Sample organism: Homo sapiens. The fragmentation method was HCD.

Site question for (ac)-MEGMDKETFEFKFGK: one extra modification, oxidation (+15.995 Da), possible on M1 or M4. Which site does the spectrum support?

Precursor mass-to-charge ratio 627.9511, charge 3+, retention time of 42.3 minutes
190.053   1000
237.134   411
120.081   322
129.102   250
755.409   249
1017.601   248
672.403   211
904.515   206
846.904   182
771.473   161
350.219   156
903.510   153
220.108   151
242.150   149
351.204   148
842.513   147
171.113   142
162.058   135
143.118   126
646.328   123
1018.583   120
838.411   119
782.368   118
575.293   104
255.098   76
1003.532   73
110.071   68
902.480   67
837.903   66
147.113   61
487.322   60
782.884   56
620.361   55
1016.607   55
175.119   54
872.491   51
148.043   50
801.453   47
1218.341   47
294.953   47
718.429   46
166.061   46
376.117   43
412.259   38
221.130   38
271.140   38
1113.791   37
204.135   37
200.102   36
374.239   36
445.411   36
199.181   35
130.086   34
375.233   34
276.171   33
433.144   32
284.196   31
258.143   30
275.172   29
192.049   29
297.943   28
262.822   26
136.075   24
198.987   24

It is on M1, making the peptide (ac)-M(ox)EGMDKETFEFKFGK. What is seen for b1 at 190.053, b3 at 376.117 and y14++ at 846.904 fits M1 and does not fit M4.

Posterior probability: 0.99
Matched peaks: 120.081 imm F, 129.102 y1-H2O, 130.086 y1-NH3, 147.113 y1, 162.058 a1, 190.053 b1, 204.135 y2, 255.098 b2-CH4SO, 351.204 y3, 376.117 b3, 755.409 y6, 837.903 y14-H2O++, 838.411 y14-H2O++ isotope, 846.904 y14++, 902.480 y7, 1003.532 y8